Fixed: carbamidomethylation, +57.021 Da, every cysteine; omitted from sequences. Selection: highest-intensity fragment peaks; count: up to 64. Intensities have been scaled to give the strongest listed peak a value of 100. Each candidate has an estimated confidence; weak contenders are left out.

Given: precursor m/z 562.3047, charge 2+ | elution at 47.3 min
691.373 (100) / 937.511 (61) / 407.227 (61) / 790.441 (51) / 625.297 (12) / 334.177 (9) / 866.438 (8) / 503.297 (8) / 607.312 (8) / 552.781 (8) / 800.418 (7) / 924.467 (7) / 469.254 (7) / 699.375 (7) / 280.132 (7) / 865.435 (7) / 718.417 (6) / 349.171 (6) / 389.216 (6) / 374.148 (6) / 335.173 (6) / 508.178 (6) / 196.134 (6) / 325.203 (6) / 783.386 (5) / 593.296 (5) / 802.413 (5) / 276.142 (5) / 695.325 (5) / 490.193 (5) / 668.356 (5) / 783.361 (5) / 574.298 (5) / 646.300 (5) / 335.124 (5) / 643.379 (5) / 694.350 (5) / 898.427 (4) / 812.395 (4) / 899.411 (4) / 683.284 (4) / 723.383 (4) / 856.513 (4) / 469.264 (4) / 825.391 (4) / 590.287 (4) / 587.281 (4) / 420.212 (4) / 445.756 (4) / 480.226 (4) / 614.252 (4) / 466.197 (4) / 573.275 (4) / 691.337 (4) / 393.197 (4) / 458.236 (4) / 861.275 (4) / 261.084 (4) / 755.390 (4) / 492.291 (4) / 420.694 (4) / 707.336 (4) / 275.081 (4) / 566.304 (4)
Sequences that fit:
- SVFVGNLPYK - 90%
Mods: none | Intensity explained: 51% | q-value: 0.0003 | Taxon: Homo sapiens | Precursor neutral mass: 1122.595 Da
Peak assignments: y6 = 691.373; y8 = 937.511; y3 = 407.227; y7 = 790.441; b3 = 334.177; b7-H2O = 699.375; y3-H2O = 389.216; y8 2+ = 469.264; b6-NH3 = 587.281

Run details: The sample comes from Homo sapiens. Sample conditions: material: esophagogastric junction tissue. Digestion: trypsin. Instrument of acquisition: autoflex.